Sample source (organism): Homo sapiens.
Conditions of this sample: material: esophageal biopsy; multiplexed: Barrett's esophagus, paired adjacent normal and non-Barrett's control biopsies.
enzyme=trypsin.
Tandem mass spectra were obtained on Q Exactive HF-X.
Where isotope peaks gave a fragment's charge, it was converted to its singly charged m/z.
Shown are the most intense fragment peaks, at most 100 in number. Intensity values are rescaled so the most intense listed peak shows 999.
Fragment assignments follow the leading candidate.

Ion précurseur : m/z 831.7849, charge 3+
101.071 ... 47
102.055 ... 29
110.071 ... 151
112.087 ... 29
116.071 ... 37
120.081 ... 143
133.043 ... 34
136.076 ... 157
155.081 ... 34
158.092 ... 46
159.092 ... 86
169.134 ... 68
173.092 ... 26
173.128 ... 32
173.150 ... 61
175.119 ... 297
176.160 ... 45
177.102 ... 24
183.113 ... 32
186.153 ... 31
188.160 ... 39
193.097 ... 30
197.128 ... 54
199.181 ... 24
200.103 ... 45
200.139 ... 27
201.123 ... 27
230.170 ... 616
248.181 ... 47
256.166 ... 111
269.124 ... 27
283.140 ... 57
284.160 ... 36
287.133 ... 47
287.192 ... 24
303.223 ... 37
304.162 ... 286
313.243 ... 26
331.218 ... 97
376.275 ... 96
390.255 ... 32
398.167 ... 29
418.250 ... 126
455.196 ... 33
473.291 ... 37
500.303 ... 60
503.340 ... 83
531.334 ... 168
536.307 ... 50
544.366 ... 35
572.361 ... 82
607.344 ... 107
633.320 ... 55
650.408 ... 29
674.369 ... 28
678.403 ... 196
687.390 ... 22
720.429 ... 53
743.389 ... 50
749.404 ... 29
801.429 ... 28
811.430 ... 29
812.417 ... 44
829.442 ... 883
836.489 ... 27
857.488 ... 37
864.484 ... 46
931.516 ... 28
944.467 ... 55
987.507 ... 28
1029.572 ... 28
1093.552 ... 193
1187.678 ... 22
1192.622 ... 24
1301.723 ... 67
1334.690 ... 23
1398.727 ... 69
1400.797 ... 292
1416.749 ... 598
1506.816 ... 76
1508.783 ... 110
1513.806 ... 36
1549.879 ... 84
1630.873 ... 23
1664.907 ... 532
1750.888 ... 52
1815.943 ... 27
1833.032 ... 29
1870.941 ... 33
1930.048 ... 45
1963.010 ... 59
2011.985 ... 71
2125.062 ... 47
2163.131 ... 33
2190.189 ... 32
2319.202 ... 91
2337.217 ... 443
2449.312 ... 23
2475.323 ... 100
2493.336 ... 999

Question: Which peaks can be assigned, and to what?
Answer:
- 175.119: y1
- 304.162: y2
- 633.320: y5
- 829.442: y7
- 944.467: y8
- 1301.723: y9
- 1400.797: y10
- 1815.943: y13
- 1963.010: y14
- 2163.131: y16
- 331.218: b1
- 418.250: b2
- 531.334: b3
- 678.403: b4
- 864.484: b5
- 1093.552: b7
- 1192.622: b8
- 1549.879: b9
- 1664.907: b10
- 2190.189: b15
- 158.092: y1-NH3
- 287.133: y2-NH3
- 811.430: y7-H2O
- 812.417: y7-NH3
- 749.404: y11-H2O++
- 1930.048: b13-H2O
- 303.223: a1
- 390.255: a2
- 503.340: a3
- 650.408: a4
- 836.489: a5
- 2493.336: parent
- 169.134: internal PV-CO
- 173.128: internal SI-CO
- 183.113: internal SI-H2O
- 197.128: internal PV
- 201.123: internal SI
- 284.160: internal PVS
- 473.291: internal K[TMT6plex]D
- 572.361: internal DVK[TMT6plex]
- 687.390: internal DVK[TMT6plex]D
- 102.055: immonium E
- 112.087: immonium R-NH3
- 120.081: immonium F
- 159.092: immonium W
- 230.170: intact tag

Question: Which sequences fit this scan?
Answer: [TMT6plex]-TSIFWNDVK[TMT6plex]DPVSIEER (firm)

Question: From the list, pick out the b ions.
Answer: b1, b2, b3, b4, b5, b7, b8, b9, b10 and b15.

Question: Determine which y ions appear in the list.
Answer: y1, y2, y5, y7, y8, y9, y10, y13, y14 and y16.